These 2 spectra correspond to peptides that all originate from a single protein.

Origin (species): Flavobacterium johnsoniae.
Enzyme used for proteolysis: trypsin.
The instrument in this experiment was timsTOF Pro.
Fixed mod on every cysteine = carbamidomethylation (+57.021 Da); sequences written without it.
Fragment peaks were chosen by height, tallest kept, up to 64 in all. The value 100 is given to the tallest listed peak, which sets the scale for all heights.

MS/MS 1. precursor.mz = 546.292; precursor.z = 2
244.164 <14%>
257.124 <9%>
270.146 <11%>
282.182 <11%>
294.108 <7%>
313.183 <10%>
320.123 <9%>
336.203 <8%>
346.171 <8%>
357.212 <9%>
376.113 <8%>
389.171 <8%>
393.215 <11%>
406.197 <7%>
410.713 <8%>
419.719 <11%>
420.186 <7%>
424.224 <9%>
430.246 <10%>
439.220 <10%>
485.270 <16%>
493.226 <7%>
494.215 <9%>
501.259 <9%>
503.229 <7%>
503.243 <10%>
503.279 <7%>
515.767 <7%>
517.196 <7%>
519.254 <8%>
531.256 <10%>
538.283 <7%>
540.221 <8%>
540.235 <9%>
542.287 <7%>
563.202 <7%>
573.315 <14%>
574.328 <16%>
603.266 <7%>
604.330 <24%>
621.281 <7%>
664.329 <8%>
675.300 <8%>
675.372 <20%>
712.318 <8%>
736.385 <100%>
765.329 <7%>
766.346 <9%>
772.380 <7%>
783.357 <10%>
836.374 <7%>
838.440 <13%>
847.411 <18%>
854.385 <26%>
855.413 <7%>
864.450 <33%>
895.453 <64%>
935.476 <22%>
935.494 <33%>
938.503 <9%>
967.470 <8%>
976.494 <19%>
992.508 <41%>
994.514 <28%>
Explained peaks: y2 +PK 244.164; y5 +EIS 573.315; y6 +Y 736.385; y7 +Q 864.450; y8 +A 935.476; y9 +G 992.508; b5 519.254; y3-H2O 313.183; y7-NH3 847.411; internal GAQ 257.124; internal YEI 406.197; internal GAQY 420.186; internal YEIS 493.226
Proposed peptide: VGAQYEISPK
Confidence: 0.99
Lower-ranked matches: none close

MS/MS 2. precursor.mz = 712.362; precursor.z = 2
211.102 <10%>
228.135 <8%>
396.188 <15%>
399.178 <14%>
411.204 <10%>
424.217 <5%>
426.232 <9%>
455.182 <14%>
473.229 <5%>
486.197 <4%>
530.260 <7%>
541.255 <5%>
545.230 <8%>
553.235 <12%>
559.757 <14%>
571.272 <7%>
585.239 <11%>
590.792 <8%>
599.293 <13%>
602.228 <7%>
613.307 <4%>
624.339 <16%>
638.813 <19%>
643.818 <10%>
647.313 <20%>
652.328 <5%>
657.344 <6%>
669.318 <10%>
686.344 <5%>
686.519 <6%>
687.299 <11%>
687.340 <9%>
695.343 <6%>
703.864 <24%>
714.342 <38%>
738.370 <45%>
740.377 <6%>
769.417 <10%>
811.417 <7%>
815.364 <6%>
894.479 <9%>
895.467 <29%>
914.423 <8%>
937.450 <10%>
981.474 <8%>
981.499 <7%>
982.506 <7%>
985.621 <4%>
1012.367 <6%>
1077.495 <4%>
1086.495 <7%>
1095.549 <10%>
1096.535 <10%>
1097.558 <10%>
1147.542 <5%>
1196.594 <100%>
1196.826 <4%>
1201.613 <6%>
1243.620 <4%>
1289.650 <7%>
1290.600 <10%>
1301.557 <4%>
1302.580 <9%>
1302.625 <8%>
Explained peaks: y3 +YNK 424.217; y5 +LS 624.339; y6 +N 738.370; y8 +GV 894.479; y9 +S 981.499; y10 +N 1095.549; y11 +T 1196.594; b2 +NI 228.135; b5 +TNS 530.260; b7 +GV 686.344; b7-NH3 669.318; b9-H2O 895.467; b10-H2O 982.506
Proposed peptide: NITNSGVNLSYNK
Confidence: 0.99
Lower-ranked matches: none close

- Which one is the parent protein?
  Uncharacterized protein (O30490).

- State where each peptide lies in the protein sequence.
  NITNSGVNLSYNK (171-183), VGAQYEISPK (239-248).

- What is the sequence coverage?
  The protein has 578 residues and they cover 23 of them (4%).